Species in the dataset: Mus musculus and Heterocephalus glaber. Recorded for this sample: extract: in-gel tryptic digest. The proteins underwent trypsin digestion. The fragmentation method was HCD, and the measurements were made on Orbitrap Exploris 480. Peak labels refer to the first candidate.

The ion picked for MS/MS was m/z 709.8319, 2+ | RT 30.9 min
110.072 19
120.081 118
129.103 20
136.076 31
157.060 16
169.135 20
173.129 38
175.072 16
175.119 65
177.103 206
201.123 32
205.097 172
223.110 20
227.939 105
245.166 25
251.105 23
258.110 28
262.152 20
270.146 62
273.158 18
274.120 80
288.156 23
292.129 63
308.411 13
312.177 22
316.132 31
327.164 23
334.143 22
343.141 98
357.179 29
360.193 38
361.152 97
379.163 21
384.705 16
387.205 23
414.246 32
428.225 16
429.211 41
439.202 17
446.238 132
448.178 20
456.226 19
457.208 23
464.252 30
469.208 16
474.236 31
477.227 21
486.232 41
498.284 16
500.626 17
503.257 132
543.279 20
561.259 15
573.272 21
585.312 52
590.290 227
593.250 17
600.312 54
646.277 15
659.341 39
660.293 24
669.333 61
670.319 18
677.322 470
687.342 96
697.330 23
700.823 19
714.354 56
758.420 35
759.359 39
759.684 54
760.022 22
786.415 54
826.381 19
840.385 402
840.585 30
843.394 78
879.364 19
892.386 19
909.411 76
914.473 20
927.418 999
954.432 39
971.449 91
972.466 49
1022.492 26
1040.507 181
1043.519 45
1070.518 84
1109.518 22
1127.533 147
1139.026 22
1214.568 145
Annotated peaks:
  120.081 Imm-F
  136.076 Imm-Y
  157.060 internal SS-H2O
  173.129 internal SL-CO
  175.072 internal SS
  175.119 y1
  177.103 a2
  201.123 internal SL
  205.097 b2
  223.110 internal SY-CO
  251.105 internal SY
  262.152 y2
  270.146 internal SSL-H2O
  274.120 b3-H2O
  288.156 internal SSL
  292.129 b3
  361.152 b4-H2O
  379.163 b4
  428.225 y4-H2O
  429.211 y4-NH3
  446.238 y4
  474.236 b5-H2O
  486.232 y5-NH3
  503.257 y5
  590.290 y6
  660.293 y7-NH3
  677.322 y7
  700.823 p-H2O++
  840.385 y8
  909.411 y9-H2O
  927.418 y9
  1022.492 y10-H2O
  1040.507 y10
  1109.518 y11-H2O
  1127.533 y11
  1214.568 y12
Best match: GFSSLSYSSGPSSR (confidence 99%)
Chemical formula: C60H91N17O23
Calculated monoisotopic mass: 1417.6474 Da
Error: +1.3 ppm
Cleavages seen: 11 of 13
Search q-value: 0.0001
Protein match: Keratin, type II cytoskeletal 8 (Krt8, G5BJ39)
Location: 19-32
Organism: Heterocephalus glaber
Observed mass: 1417.649 Da
Residues the ladder does not order: G1-F2, P11-S12